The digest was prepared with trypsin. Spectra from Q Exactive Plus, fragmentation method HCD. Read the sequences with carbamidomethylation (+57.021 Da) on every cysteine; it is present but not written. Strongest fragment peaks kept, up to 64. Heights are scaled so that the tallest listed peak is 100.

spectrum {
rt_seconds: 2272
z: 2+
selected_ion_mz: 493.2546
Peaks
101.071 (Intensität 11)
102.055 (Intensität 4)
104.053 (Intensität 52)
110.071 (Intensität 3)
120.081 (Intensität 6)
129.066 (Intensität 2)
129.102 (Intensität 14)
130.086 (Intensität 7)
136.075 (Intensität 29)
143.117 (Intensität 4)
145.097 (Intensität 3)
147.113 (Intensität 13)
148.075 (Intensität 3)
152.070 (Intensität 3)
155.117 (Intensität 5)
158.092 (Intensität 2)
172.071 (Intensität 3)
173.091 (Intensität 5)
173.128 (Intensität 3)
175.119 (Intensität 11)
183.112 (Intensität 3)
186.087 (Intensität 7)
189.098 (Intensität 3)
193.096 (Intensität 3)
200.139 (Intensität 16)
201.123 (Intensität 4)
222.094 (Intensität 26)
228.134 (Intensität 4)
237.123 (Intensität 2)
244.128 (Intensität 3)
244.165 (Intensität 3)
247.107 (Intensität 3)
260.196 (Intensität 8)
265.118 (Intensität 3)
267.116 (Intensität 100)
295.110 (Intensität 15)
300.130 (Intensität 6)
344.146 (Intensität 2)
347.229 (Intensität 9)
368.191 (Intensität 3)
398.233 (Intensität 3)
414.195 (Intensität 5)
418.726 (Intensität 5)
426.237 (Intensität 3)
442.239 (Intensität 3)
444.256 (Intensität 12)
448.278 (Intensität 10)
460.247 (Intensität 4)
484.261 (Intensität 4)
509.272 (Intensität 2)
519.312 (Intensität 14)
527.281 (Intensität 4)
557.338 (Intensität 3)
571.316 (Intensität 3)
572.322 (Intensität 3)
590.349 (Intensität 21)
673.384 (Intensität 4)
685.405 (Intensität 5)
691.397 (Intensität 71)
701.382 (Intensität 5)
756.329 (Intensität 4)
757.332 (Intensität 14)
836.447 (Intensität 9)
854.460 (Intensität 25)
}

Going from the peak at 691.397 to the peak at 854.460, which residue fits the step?
The separation is 163.063, consistent with tyrosine (Y) at residue mass 163.063.

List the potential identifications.
MYTAATSLK
Match confidence: 0.99

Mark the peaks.
104.053 [immonium M]; 129.102 [y1-H2O]; 130.086 [y1-NH3]; 136.075 [immonium Y]; 145.097 [internal-TA-CO]; 147.113 [y1]; 173.091 [internal-TA]; 173.128 [internal-SL-CO]; 183.112 [internal-SL-H2O]; 201.123 [internal-SL]; 237.123 [internal-YT-CO]; 244.128 [internal-TAA]; 247.107 [internal-YT-H2O]; 260.196 [y2]; 265.118 [internal-YT]; 267.116 [a2]; 295.110 [b2]; 347.229 [y3]; 418.726 [y8-H2O^2+]; 448.278 [y4]; 519.312 [y5]; 590.349 [y6]; 673.384 [y7-H2O]; 691.397 [y7]; 836.447 [y8-H2O]; 854.460 [y8]

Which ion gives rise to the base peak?
m/z 267.116 is due to a2, that is, the first 2 residues (MY), charge 1+, minus CO.